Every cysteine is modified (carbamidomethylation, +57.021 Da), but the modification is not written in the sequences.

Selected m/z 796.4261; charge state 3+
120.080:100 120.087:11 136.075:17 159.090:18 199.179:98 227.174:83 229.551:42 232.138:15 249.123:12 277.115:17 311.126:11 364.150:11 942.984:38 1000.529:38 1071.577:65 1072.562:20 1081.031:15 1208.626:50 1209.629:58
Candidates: {"ILFESLSFEIHAGELVQIEGR": "90%"}
Monoisotopic mass: 2386.2533 Da; Mass error: +1.3 ppm; Share of listed intensity explained: 83%; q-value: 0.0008; Protein: Cytochrome c biogenesis ATP-binding export protein CcmA (ccmA, Q9KQE3); Residues: 15-35; Measured neutral mass: 2386.256 Da
Marked peaks: imm. F 120.080 | a2+ 199.179 | b2+ 227.174 | y2+ 232.138 | int(FE-CO) 249.123 | int(FE) 277.115 | int(FES) 364.150 | y17++ 942.984 | y9+ 1000.529 | y10+ 1071.577 | y19++ 1081.031 | y11+ 1208.626 | y11+ iso1 1209.629

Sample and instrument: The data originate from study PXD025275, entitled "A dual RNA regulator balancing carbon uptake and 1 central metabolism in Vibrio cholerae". The sample comes from Vibrio cholerae O1 biovar El Tor str. N16961. Anti-FLAG co-immunoprecipitation from mid-log LB cultures; SP3 cleanup, reduction, alkylation, trypsin digestion; nanoLC on Acclaim PepMap C18 (50 cm) coupled to Q Exactive Plus; Proteome Discoverer SequestHT search. The sample: material: cell lysate immunoprecipitate; genotype: wild type with SPA-tagged vcdP over-expression plasmid; treatment: anti-FLAG pull-down; medium: LB; time: mid-log phase. Proteolysis: trypsin. Spectra from Q Exactive Plus, fragmentation method HCD.